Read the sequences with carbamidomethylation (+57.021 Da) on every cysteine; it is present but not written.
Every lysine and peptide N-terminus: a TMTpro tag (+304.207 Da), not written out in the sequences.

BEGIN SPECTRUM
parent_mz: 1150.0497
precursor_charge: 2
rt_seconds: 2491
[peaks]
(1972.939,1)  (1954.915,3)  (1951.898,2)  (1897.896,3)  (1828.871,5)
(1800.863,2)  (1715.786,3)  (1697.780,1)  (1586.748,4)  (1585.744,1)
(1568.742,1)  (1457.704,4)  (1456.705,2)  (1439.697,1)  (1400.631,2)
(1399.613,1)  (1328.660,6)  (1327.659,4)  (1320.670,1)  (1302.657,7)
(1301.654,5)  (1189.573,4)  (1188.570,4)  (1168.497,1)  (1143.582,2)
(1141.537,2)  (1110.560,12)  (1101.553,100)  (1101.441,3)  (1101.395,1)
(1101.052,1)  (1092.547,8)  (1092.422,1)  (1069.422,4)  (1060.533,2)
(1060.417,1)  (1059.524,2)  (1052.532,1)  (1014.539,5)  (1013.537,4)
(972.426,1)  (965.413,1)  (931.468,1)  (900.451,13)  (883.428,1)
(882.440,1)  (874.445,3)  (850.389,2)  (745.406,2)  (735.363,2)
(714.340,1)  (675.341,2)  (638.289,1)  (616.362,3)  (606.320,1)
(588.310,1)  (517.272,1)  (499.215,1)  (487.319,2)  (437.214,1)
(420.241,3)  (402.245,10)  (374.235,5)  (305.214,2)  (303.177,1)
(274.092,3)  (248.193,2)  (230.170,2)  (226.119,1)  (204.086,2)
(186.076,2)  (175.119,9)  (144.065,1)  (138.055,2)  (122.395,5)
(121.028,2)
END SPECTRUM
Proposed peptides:
#1 S[+79.9663]LEEEGQELPQSADVQR | probable, 90%
PTMs: phosphorylation on S1
Formula: C86[13C]7H153N24[15N]2O39P
Precursor mass error: +6.4 ppm
Intensity explained: 34%
Cleavages seen: 11 of 16
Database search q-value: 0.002
Protein's organism: Homo sapiens
Order taken from the database: S1-E3, G6-E8, P10-Q11
Identified fragments: 175.119 (y1), 303.177 (y2), 305.214 (intact tag), 402.245 (y3), 487.319 (b2-H3PO4), 499.215 (int. PQSAD), 517.272 (y4), 588.310 (y5), 616.362 (b3-H3PO4), 675.341 (y6), 714.340 (b3), 745.406 (b4-H3PO4), 874.445 (b5-H3PO4), 882.440 (y8-H2O), 883.428 (y8-NH3), 900.451 (y8), 931.468 (b6-H3PO4), 972.426 (b5), 1013.537 (y9), 1014.539 (y9 M+1), 1059.524 (b7-H3PO4), 1060.533 (b7-H3PO4 M+1), 1101.052 (parent-H3PO4 2+), 1141.537 (parent-NH3 2+), 1188.570 (b8-H3PO4), 1189.573 (b8-H3PO4 M+1), 1301.654 (b9-H3PO4), 1302.657 (b9-H3PO4 M+1), 1327.659 (y12), 1328.660 (y12 M+1), 1456.705 (y13), 1585.744 (y14)

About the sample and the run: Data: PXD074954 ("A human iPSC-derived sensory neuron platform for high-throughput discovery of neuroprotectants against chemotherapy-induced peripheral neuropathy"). Organism(s): Homo sapiens. Sample details: run type: fraction series; extract: Fe-NTA phosphopeptide enrichment; fraction: 5. Proteolysis: trypsin. How were the spectra acquired? On Orbitrap Ascend, using HCD.